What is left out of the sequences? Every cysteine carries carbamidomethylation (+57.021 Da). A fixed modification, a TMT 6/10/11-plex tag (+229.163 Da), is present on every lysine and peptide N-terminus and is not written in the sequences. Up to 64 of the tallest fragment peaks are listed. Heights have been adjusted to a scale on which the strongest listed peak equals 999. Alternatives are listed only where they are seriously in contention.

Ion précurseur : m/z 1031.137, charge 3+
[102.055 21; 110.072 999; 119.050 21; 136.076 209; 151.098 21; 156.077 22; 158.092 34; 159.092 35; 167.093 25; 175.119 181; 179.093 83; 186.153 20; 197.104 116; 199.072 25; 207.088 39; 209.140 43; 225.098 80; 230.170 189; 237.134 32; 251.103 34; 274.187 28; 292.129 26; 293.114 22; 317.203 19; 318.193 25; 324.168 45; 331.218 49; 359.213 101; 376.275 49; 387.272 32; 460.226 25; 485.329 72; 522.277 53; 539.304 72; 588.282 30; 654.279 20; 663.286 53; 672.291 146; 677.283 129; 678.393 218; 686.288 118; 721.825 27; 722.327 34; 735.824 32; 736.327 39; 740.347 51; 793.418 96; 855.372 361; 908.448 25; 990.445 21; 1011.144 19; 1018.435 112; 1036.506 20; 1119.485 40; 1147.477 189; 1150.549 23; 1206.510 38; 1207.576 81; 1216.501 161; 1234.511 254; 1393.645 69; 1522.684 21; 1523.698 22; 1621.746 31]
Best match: EYW[Dioxidation]DYESHVVEWGNQDDYQLVR
Conf.: fairly high
Theoretical neutral mass: 3090.3834 Da | Bonds covered: 20 of 21 | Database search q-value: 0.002 | Protein match: Casein kinase II subunit alpha (Csnk2a1, Q60737)
Assignments:
| m/z | ion |
|---|---|
| 175.119 | y1 |
| 274.187 | y2 |
| 387.272 | y3 |
| 678.393 | y5 |
| 793.418 | y6 |
| 908.448 | y7 |
| 1036.506 | y8 |
| 1150.549 | y9 |
| 1207.576 | y10 |
| 1393.645 | y11 |
| 1522.684 | y12 |
| 359.213 | b1 |
| 522.277 | b2 |
| 740.347 | b3 |
| 855.372 | b4 |
| 1018.435 | b5 |
| 1147.477 | b6 |
| 1234.511 | b7 |
| 686.288 | b8²⁺ |
| 735.824 | b9²⁺ |
| 158.092 | y1-NH3 |
| 1216.501 | b7-H2O |
| 677.283 | b8-H2O²⁺ |
| 331.218 | a1 |
| 990.445 | a5 |
| 1119.485 | a6 |
| 1206.510 | a7 |
| 197.104 | int(SH-CO) |
| 207.088 | int(SH-H2O) |
| 209.140 | int(HV-CO) |
| 225.098 | int(SH) |
| 237.134 | int(HV) |
| 292.129 | int(YQ) |
| 293.114 | int(YE) |
| 324.168 | int(SHV) |
| 102.055 | Imm-E |
| 110.072 | Imm-H |
| 136.076 | Imm-Y |
| 159.092 | Imm-W |
| 230.170 | cleaved tag |
| 736.327 | b9²⁺ iso1 |
| 1523.698 | y12 iso1 |

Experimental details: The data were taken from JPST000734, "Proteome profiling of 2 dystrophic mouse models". The origin of the sample is Mus musculus. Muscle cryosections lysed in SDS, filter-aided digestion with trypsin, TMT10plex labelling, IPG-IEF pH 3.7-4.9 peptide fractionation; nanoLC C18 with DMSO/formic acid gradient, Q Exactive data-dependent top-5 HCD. Recorded for this sample: strain: C57BL/6 background; material: tibialis anterior muscle; health: mixed: healthy and Duchenne muscular dystrophy models; time: 80 weeks of age; multiplexed genotypes: wild type, mdx, mdx52 (3 mice each); fraction: IEF fraction 16. Proteins were digested with trypsin. Acquisition: HCD on Q Exactive.